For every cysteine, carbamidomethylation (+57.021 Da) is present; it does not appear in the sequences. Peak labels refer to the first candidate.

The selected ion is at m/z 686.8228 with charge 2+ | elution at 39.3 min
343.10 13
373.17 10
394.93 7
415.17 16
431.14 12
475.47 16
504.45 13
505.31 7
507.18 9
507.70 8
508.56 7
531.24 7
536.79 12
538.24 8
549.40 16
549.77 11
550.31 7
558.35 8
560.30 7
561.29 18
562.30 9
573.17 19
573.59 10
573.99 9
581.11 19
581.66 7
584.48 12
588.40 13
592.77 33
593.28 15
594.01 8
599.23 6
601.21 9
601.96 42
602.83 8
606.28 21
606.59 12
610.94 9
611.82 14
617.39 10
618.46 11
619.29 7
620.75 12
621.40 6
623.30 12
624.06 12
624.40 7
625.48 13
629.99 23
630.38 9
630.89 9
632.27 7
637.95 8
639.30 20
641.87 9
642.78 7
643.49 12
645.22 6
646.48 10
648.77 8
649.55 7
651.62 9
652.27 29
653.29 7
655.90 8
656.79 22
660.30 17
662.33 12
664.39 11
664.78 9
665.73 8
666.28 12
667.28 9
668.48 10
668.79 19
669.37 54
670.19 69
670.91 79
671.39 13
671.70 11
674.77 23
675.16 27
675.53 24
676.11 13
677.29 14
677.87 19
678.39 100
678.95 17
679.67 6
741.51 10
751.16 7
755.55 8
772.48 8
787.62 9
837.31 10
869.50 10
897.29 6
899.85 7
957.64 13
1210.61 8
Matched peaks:
561.29 y5
837.31 y7
549.40 y9++
592.77 y10++
373.17 b4
869.50 b8
677.87 prec-H2O++
Sequences that fit:
#1 GMSPYYIGNTNR, probability 99%
Modifications: none
Chemical formula: C59H89N17O19S
Monoisotopic mass: 1371.6241 Da
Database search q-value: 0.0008

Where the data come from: The sample derives from Arabidopsis thaliana. Sample conditions: strain: Col-0; material: seedlings; time: 12 days growth; extract: Strep-Tactin affinity purification of TST-AGO1 complexes. Peptides were produced with trypsin as the protease. Acquisition: CID on Orbitrap Fusion. Fragments were measured at unit resolution, so match them within 0.5 m/z.